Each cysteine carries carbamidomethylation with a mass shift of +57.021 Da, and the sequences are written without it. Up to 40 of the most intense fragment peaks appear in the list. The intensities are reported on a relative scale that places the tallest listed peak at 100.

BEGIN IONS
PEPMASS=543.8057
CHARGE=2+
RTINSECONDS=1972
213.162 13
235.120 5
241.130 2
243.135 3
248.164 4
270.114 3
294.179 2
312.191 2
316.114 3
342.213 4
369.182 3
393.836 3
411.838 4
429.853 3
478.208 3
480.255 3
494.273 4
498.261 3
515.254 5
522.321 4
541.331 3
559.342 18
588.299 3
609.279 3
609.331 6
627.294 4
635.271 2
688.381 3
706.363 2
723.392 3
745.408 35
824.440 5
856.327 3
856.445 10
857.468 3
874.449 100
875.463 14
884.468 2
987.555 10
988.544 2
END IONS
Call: VIEGEPTITK, highly likely; VIEGEPTLTK, less likely
Leucine and isoleucine cannot be told apart here.
Mods: none | Theoretical neutral mass: 1085.5968 Da | Explained intensity: 68% | Backbone bonds with an ion: 6 of 9 | Order taken from the database: P6-I8, T9-K10
Matched peaks (best match):
ion	m/z
y8+	874.45
y7+	745.41
y5+	559.34
b2+	213.16
y8-H2O+	856.45
y9+	987.56
y2+	248.16
y9++	494.27
internal EGE	316.11
y5-H2O+	541.33
internal IE	243.14
y6+	688.38
internal PTI-H2O	294.18
internal PTI	312.19

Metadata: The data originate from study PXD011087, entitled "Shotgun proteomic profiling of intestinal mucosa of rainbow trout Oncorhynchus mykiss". Organism(s): Oncorhynchus mykiss. Experimental condition: material: posterior intestinal mucosa; treatment: mock exposure (sterile tryptic soya broth); time: 3 days post exposure; extract: FASP tryptic digest. Proteolysis: trypsin. Measurements were performed with TripleTOF 5600 as the instrument.